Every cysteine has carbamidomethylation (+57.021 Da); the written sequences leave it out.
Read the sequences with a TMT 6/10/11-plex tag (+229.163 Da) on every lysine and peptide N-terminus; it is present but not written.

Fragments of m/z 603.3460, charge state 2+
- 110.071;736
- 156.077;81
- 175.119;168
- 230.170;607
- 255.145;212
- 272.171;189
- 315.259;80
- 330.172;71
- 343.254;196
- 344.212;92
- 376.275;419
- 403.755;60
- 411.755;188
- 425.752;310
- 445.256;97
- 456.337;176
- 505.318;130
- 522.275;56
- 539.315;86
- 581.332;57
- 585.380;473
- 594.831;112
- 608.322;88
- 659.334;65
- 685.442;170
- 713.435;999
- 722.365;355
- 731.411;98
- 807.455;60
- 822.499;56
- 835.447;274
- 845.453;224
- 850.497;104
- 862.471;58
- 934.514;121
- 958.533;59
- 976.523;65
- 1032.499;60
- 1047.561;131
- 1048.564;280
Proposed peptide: NTYNLVPR, confident, 99%
Precursor mass error: +0.6 ppm | Share of listed intensity explained: 34% | Backbone bonds with an ion: 7 of 7 | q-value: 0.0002 | Taxon: Mus musculus | Precursor neutral mass: 1204.677 Da | Residues the ladder does not order: none
Explained peaks: 230.170 tag ion, 722.365 b4, 835.447 b5, 845.453 y7-NH3, 255.145 y2-NH3, 272.171 y2, 175.119 y1, 934.514 b6, 594.831 precursor-NH3 2+, 445.256 b2, 344.212 b1, 608.322 b3, 807.455 a5, 862.471 y7, 581.332 y5-NH3

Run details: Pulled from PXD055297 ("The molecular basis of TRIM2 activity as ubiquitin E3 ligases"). Species listed for the study: Homo sapiens and Mus musculus. Recorded for this sample: method: TMT isobaric labelling, high pH reversed-phase fractionation, nanoLC-MS/MS DDA; fraction: fraction 10. Proteins were proteolysed with trypsin. Frag. method: HCD.